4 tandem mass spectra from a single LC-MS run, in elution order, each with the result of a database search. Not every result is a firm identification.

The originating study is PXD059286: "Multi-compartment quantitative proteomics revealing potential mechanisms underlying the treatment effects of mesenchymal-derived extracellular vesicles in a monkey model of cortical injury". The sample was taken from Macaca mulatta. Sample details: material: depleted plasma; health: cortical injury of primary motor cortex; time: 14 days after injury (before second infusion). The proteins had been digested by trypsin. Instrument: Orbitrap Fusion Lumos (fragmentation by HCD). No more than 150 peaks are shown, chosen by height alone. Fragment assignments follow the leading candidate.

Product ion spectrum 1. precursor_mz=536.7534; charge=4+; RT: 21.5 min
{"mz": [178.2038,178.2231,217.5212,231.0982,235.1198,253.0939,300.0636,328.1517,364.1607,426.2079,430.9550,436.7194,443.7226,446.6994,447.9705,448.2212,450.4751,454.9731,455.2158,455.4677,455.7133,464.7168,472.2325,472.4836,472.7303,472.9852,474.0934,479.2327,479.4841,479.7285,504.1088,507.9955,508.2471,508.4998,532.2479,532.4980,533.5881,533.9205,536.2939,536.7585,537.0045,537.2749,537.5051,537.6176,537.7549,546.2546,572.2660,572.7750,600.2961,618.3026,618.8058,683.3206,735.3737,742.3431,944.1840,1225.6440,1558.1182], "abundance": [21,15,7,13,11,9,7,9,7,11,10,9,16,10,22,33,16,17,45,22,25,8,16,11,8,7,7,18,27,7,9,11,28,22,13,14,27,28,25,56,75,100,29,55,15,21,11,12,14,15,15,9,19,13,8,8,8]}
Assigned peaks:
parent^4 iso1 537.0045
parent^4 536.7585
y14^3 iso1 533.9205
y14^3 533.5881
b4 546.2546
y7 735.3737
y11^2 iso1 618.8058
y11^2 618.3026
parent-17^4 532.4980
y2 231.0982
parent-18^4 532.2479
y13-18^2 742.3431
b9^2 572.2660
y17^4 507.9955
b7-17^2 446.6994
y3 328.1517
b2 253.0939
y8^2 436.7194
internal-PHE 364.1607
Best candidate: DHRHPHEPHEHGRPPPPD
ID confidence: 0.90
Modified residues: none; Elemental formula: C92H130N34O27; Precursor error: +0.0 ppm

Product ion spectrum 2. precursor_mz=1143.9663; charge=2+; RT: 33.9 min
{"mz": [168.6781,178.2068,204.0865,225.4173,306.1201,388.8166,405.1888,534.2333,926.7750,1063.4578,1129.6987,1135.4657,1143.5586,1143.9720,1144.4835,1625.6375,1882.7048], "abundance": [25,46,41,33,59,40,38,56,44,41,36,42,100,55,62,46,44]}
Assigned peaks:
parent^2 iso1 1144.4835
b3 306.1201
b5 534.2333
parent^2 1143.9720
y14 1625.6375
parent-17^2 1135.4657
y10 1063.4578
b4 405.1888
Best candidate: Q(-17.03)GHVEQC(+57.02)EC(+57.02)LGGQAQC(+57.02)EGTR
ID confidence: 0.35

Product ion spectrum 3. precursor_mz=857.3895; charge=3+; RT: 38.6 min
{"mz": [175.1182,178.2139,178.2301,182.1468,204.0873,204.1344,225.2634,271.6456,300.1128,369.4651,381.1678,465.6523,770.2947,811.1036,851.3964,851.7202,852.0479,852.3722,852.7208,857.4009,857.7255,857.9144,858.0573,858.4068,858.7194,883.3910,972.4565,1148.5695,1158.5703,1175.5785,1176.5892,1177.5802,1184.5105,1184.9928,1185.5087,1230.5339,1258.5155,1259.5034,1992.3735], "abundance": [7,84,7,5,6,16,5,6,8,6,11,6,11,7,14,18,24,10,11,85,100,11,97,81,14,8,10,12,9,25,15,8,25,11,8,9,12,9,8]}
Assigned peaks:
y10 1175.5785
parent-17^3 iso1 852.0479
parent-17^3 851.7202
y2 204.1344
y10 iso1 1176.5892
b11 1258.5155
b6 770.2947
b2 300.1128
Best candidate: C(+39.99)RSGYYLSSNSHPLRTTC(+57.02)QDGK
ID confidence: 0.40

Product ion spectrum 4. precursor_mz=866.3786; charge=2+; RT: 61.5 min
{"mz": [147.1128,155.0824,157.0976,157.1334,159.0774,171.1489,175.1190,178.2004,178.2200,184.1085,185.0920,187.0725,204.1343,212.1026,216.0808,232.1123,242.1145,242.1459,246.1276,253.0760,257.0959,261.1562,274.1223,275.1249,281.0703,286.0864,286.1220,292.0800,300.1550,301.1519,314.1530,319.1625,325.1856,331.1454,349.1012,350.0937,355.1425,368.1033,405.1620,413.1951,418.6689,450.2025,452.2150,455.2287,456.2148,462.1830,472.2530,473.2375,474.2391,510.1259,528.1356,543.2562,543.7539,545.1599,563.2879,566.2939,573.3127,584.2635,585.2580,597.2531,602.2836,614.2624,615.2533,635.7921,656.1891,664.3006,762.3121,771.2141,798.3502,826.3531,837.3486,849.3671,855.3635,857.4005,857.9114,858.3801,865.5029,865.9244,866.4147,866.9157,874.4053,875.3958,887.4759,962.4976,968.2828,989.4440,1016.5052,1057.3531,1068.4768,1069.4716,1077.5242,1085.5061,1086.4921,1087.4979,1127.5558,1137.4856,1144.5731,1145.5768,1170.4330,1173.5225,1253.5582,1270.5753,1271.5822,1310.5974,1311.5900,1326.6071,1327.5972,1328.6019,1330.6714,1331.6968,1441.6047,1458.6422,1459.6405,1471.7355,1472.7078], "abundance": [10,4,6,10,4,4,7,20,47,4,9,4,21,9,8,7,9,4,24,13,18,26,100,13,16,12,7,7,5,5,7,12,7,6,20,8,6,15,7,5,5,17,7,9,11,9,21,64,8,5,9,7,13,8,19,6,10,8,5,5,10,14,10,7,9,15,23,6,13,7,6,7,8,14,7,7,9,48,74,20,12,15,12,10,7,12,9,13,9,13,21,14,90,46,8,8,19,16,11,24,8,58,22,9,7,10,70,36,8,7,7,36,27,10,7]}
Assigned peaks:
b2 274.1223
y9 1086.4921
y12 1327.5972
y4 473.2375
y11 1270.5753
y9 iso1 1087.4979
y12 iso1 1328.6019
y13 1458.6422
y13 iso1 1459.6405
y2 261.1562
a2 246.1276
y10 1173.5225
y6 762.3121
y11 iso1 1271.5822
internal-C(+57.02)MG 349.1012
y12^2 664.3006
y7 875.3958
internal-PNLC(+57.02)E 614.2624
y9^2 543.7539
y9-17 1069.4716
b2 iso1 275.1249
y8 989.4440
y4-17 456.2148
y1 147.1128
y5 602.2836
internal-GPS 242.1145
b4 462.1830
y9-18 1068.4768
internal-PN 212.1026
internal-PS 185.0920
y4-18 455.2287
y4 iso1 474.2391
y5-18 584.2635
y11-17 1253.5582
b3 405.1620
internal-C(+57.02)M 292.0800
y13-17 1441.6047
y11^2 635.7921
internal-PNL 325.1856
internal-MGP 286.1220
internal-PS-28 157.0976
y5-17 585.2580
internal-PN-28 184.1085
internal-GP 155.0824
Best candidate: LC(+57.02)MGPSPNLC(+57.02)EPN(+0.98)NK
ID confidence: 0.85
Alternatives: LC(+57.02)MGPSPNLC(+57.02)EPNN(+0.98)K, 0.10
Modified residues: carbamidomethylation on C2, carbamidomethylation on C10 and deamidation on N13; Elemental formula: C70H114N20O25S3; Precursor error: +0.0 ppm